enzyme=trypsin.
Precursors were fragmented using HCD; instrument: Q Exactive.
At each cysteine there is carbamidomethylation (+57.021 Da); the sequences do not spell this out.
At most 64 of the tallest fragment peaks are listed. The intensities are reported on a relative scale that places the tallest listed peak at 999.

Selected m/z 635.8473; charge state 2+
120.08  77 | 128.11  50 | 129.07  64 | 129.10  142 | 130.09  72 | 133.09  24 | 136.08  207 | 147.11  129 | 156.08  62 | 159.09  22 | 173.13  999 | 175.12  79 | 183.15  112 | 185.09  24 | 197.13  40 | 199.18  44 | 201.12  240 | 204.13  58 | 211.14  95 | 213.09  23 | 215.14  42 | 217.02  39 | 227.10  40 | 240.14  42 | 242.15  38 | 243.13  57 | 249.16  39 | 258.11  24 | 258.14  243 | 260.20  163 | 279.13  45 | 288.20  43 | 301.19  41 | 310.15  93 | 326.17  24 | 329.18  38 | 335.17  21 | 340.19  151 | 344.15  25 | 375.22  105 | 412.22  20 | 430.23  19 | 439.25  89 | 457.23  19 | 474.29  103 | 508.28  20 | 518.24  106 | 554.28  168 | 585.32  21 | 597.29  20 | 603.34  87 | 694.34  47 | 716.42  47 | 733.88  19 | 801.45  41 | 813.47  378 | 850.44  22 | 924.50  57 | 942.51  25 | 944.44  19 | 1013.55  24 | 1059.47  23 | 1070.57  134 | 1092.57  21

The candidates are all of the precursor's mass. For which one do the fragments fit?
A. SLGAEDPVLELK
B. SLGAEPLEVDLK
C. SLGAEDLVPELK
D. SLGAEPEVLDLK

The answer is SLGAEPLEVDLK, option B.

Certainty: very high, 99%
Annotated peaks: 129.07 = GA internal; 129.10 = y(1)-18; 130.09 = y(1)-17; 147.11 = y(1); 173.13 = a(2); 183.15 = PL-28 internal; 201.12 = b(2); 211.14 = PL internal; 215.14 = LE-28 internal; 227.10 = EP internal; 240.14 = b(3)-18; 242.15 = LGA internal; 243.13 = LE internal; 258.14 = b(3); 260.20 = y(2); 301.19 = a(4); 329.18 = b(4); 340.19 = EPL internal; 344.15 = EVD internal; 375.22 = y(3); 439.25 = PLEV internal; 457.23 = LEVD internal; 474.29 = y(4); 554.28 = PLEVD internal; 585.32 = y(5)-18; 603.34 = y(5); 716.42 = y(6); 813.47 = y(7); 924.50 = y(8)-18; 942.51 = y(8); 1013.55 = y(9); 1070.57 = y(10)